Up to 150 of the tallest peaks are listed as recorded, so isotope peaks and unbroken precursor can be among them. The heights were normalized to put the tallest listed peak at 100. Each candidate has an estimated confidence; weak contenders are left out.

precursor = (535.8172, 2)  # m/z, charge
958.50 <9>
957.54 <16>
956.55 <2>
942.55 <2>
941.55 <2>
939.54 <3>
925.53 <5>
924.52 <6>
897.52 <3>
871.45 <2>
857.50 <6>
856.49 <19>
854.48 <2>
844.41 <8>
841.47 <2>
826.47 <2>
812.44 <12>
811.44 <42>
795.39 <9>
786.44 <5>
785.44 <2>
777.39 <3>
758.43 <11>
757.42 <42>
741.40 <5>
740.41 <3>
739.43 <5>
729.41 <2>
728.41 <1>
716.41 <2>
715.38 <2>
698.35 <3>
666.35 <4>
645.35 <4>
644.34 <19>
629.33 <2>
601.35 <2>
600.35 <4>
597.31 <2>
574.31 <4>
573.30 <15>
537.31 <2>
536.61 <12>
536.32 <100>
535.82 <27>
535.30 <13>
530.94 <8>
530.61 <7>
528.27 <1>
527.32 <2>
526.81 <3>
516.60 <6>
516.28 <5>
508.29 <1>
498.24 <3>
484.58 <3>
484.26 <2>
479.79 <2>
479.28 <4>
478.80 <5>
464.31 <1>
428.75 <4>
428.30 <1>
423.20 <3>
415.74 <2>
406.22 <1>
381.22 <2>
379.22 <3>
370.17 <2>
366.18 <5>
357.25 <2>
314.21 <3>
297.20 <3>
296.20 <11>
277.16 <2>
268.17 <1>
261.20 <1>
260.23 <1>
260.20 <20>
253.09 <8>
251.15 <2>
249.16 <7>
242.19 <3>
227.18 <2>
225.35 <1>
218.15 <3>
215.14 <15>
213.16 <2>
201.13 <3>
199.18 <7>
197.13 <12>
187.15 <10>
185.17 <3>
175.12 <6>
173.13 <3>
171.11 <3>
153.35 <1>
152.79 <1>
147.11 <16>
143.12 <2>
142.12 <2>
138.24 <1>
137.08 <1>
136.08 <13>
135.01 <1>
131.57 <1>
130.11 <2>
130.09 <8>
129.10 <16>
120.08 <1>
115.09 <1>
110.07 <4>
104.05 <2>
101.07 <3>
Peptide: ITVLAGPSGAGK
Confidence: 98%
Modifications: none
Chemical formula: C47H83N13O15
Intensity explained: 42%
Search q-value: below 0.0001
Protein: Small ribosomal subunit biogenesis GTPase RsgA (rsgA, A0A8S0X0T0)
Location: 158-169
Order not fixed by the main ion series: P7-S8, G9-G11
Ions assigned: 129.10 y1-H2O+, 130.09 y1-NH3+, 130.11 y1-H2O+ M+1, 147.11 y1+, 173.13 internal TV-CO, 185.17 internal VL-CO, 187.15 a2+, 197.13 b2-H2O+, 201.13 internal TV, 213.16 internal VL, 215.14 b2+, 296.20 b3-H2O+, 297.20 b3-H2O+ M+1, 314.21 b3+, 379.22 y9++, 428.75 y10++, 479.28 y11++, 516.28 y6+, 526.81 p-H2O++, 527.32 p-H2O++ M+1, 535.82 p++, 573.30 y7+, 644.34 y8+, 645.35 y8+ M+1, 739.43 b8+, 757.42 y9+, 758.43 y9+ M+1, 856.49 y10+, 857.50 y10+ M+1, 924.52 b11+, 925.53 b11+ M+1, 939.54 y11-H2O+, 957.54 y11+

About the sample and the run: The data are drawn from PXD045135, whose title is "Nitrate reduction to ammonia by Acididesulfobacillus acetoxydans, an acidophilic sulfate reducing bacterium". The sample derives from Acididesulfobacillus acetoxydans. Recorded for this sample: strain: DSM 29876; material: cells; medium: anoxic basal medium with glycerol and yeast extract; time: mid-exponential phase; treatment: nitrate as electron acceptor (20 mM nitrate). Enzyme used for proteolysis: trypsin. Fragmentation was carried out by HCD, with Orbitrap Exploris 480 as the instrument.